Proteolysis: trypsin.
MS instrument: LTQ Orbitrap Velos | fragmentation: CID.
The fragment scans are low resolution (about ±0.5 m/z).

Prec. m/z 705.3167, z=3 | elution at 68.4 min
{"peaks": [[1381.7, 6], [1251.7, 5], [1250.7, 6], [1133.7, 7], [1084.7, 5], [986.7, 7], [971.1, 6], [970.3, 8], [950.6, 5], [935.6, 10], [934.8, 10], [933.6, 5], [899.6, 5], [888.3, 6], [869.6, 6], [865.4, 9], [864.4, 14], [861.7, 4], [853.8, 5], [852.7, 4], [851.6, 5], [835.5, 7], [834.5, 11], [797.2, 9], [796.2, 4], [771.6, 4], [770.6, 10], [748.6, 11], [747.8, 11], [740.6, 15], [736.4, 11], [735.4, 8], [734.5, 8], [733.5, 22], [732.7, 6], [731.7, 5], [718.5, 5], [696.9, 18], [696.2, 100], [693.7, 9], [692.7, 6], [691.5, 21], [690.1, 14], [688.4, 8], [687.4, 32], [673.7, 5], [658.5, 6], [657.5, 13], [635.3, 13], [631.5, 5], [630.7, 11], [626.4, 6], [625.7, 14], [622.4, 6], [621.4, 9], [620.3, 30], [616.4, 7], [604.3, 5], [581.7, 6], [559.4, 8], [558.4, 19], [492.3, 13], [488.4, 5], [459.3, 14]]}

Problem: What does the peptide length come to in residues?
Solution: Residues: 17.

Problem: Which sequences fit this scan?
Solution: MNFELTEEQQMIQDMAR [99%]

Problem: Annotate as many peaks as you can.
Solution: 492.3 y4 | 620.3 y5 | 621.4 y5 M+1 | 625.7 y10++ or b10++ | 635.3 b5 | 690.1 y11++ | 691.5 b11++ | 733.5 y6 | 734.5 y6 M+1 | 736.4 b6 | 740.6 y12++ | 747.8 b12++ | 797.2 y13++ | 861.7 y14++ | 864.4 y7 | 869.6 b14++ | 934.8 b15++ or y15++ | 970.3 b16++ | 1250.7 b10 | 1251.7 b10 M+1 | 1381.7 b11

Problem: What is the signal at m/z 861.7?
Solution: The identity of the m/z 861.7 peak is y14++: the last 14 residues (ELTEEQQMIQDMAR), charge 2+.

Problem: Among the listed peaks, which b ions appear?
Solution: b5, b6, b10, b11, b12, b14 and b16.

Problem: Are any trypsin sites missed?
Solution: No missed cleavages.